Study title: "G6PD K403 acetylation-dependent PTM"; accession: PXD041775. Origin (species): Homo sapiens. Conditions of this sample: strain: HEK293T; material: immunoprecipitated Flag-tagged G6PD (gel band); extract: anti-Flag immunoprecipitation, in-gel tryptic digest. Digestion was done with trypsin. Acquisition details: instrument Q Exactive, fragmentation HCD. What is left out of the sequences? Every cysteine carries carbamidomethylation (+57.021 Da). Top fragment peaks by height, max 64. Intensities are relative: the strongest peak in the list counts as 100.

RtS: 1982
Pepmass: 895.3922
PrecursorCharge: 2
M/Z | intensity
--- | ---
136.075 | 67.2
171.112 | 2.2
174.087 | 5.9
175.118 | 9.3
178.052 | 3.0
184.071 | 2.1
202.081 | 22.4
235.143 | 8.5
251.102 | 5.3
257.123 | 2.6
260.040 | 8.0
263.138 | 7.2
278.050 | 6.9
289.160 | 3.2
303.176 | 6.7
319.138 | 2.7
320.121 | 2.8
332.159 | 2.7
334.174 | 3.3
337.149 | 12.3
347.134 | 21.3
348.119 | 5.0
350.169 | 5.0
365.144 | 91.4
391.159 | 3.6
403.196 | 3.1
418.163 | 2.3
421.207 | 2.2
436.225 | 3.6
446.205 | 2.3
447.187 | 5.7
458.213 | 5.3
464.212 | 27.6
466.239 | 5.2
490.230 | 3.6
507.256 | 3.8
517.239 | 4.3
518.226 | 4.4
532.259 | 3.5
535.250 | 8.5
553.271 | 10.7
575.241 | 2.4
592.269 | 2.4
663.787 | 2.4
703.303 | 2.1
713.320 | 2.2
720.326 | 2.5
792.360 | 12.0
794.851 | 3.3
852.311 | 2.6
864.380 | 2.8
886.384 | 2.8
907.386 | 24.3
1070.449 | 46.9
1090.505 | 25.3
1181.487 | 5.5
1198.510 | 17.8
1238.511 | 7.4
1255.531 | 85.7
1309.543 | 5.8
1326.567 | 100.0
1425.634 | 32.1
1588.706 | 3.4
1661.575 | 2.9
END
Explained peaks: 175.12 y1, 303.18 y2, 466.24 y3, 553.27 y4, 792.36 y7, 907.39 y8, 1070.45 y9, 1198.51 y10, 1255.53 y11, 1326.57 y12, 663.79 y12 2+, 1425.63 y13, 713.32 y13 2+, 1588.71 y14, 794.85 y14 2+, 202.08 b2, 365.14 b3, 464.21 b4, 535.25 b5, 592.27 b6, 720.33 b7, 1181.49 y10-NH3, 1238.51 y11-NH3, 1309.54 y12-NH3, 184.07 b2-H2O, 347.13 b3-H2O, 348.12 b3-NH3, 446.21 b4-H2O, 447.19 b4-NH3, 517.24 b5-H2O, 518.23 b5-NH3, 575.24 b6-NH3, 703.30 b7-NH3, 174.09 a2, 337.15 a3, 507.26 a5, 886.38 precursor-H2O 2+, 171.11 int. VA, 235.14 int. YV-CO, 251.10 int. SY, 257.12 int. AGQ, 263.14 int. YV, 332.16 int. SYV-H2O, 334.17 int. YVA, 350.17 int. SYV, 421.21 int. SYVA, 136.08 immonium Y
Best match: NSYVAGQYDD(-18.01)AASYQR (prob. 85%) / something else (prob. 15%)
Mass error: -0.3 ppm | Intensity explained: 89% | From protein: Glucose-6-phosphate 1-dehydrogenase (G6PD, P11413) | Residues the ladder does not order: N1-S2, D10-A12